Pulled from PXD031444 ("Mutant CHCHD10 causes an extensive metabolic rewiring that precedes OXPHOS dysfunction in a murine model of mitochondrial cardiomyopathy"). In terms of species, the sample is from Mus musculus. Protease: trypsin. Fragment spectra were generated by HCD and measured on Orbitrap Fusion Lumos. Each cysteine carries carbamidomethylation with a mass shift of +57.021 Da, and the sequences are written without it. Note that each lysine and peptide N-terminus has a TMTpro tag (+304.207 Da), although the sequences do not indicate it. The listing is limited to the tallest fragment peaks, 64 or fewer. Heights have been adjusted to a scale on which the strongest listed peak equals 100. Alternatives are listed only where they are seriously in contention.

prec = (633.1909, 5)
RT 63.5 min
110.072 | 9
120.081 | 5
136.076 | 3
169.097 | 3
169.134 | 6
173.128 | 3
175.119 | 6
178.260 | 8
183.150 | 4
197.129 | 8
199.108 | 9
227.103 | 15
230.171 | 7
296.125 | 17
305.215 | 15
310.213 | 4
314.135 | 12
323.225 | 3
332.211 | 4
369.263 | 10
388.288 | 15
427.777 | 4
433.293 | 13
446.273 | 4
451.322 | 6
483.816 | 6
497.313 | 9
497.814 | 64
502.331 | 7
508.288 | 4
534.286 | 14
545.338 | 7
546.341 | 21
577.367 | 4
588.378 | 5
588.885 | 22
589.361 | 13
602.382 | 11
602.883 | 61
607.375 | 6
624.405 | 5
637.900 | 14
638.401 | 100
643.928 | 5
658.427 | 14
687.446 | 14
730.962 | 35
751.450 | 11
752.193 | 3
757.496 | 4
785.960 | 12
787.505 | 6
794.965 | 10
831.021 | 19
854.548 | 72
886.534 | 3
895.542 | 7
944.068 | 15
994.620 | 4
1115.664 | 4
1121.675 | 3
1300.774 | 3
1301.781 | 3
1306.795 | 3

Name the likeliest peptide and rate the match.
KQEPIAPESISSKPVIVTGLR - 0.99

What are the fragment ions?
b6++ = 638.401; y8 = 854.548; b3++ = 497.814; b5++ = 602.883; y11++ = 730.962; b4++ = 546.341; y13++ = 831.021; int. PES-H2O = 296.125; y15++ = 944.068; int. EP = 227.103; intact tag = 305.215; y10++ = 687.446; y6 = 658.427; b2++ = 433.293; int. SSK-H2O = 589.361; int. PES = 314.135; b9-H2O++ = 785.960; b8++ = 751.450; b9++ = 794.965; b1++ = 369.263; int. EP-CO = 199.108; int. PV = 197.129; y5 = 545.338; y14++ = 895.542; y12++ = 787.505; int. PV-CO = 169.134; int. SSK = 607.375; y1 = 175.119; y9++ = 643.928; y8++ = 427.777; b3 = 994.620; int. PVI = 310.213; y7 = 757.496; y4 = 446.273; y14-H2O++ = 886.534; b16-NH3++ = 1300.774; int. AP = 169.097